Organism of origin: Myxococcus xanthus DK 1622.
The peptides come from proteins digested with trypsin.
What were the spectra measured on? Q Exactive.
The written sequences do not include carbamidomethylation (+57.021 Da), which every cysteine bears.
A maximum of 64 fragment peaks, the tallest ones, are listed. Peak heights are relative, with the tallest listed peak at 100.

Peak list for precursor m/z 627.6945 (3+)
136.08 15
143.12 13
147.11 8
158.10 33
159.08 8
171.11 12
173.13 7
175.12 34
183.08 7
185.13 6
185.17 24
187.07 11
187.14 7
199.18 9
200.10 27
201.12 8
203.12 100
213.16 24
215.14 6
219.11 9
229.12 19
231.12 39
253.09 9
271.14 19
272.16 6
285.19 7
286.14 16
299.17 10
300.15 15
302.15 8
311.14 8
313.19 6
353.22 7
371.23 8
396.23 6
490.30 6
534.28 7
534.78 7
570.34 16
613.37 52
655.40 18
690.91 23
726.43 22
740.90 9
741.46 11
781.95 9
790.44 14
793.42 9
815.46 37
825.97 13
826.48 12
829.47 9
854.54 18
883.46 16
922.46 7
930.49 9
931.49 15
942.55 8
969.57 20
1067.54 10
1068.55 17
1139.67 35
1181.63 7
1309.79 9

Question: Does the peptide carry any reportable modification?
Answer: Nope.

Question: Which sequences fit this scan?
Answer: MVAQAAGIGLDLKPLIDR
P(correct): 99%

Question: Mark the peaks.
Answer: a2 = 203.12, y5 = 613.37, b2 = 231.12, y10 = 1139.67, y1 = 175.12, internal-AQ = 200.10, y13++ = 690.91, y14++ = 726.43, y8 = 969.57, internal-LD = 229.12, internal-AQA = 271.14, y12++ = 655.40, y7 = 854.54, internal-GLD = 286.14, y10++ = 570.34, internal-VA-CO = 143.12, y16++ = 825.97, internal-VA = 171.11, y6 = 741.46, internal-VAQ = 299.17, y12 = 1309.79, y15-NH3++ = 781.95, y6++ = 371.23, b3 = 302.15, internal-LD-CO = 201.12, internal-AAGI = 313.19

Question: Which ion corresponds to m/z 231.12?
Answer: The signal at m/z 231.12 is annotated b2: the first 2 residues (MV), charge 1+.

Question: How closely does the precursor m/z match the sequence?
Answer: The computed m/z is 627.6924; the error is therefore +3.4 ppm.